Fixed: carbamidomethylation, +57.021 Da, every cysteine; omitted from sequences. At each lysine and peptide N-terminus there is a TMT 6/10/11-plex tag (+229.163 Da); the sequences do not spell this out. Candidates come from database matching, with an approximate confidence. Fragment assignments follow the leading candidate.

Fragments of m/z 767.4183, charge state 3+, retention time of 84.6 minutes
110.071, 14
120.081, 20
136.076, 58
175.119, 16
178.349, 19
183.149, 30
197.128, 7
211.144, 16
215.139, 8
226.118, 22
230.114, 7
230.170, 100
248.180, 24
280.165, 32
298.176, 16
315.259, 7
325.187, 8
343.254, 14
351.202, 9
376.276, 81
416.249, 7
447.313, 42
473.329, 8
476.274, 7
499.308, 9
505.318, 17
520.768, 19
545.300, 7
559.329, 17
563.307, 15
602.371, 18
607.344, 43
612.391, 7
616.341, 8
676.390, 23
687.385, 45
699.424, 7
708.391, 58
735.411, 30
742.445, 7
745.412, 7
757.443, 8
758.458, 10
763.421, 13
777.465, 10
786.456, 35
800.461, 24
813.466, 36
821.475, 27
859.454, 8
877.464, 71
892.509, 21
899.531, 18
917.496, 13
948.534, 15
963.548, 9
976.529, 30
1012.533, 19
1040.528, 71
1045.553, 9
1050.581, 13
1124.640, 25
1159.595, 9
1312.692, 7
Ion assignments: imm Y (136.076), PL-CO internal (183.149), LT-H2O internal (197.128), PL internal (211.144), LT internal (215.139), SAA internal (230.114), cleaved tag (230.170), PLS-H2O internal (280.165), PLS internal (298.176), y1 (376.276), y2 (447.313), b2 (476.274), b3-CH4SO (499.308), b3-H2O (545.300), b3 (563.307), y3 (607.344), b4-CH4SO (612.391), b4 (676.390), b5-CH4SO (699.424), y4 (708.391), b5-H2O (745.412), b5 (763.421), b6-CH4SO (813.466), y5 (821.475), b6-H2O (859.454), b6 (877.464), y6 (892.509), y7 (963.548), b7-CH4SO (976.529), a7 (1012.533), b7 (1040.528), y8 (1050.581)
Call: M(ox)VSISNYPLSAALTCAK [99%]
Error: +0.4 ppm
Cleavages seen: 14 of 16
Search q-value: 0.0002
Observed mass: 2299.233 Da
Residues the ladder does not order: M1-V2, P8-L9

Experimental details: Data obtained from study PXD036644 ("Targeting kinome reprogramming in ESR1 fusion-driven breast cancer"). The study's record names Homo sapiens and Mus musculus. Experimental condition: material: patient-derived xenograft tumor; clinical group: ER-positive breast cancer; fraction: 05. Digestion: trypsin. The instrument in this experiment was LTQ Orbitrap; ions were fragmented by HCD.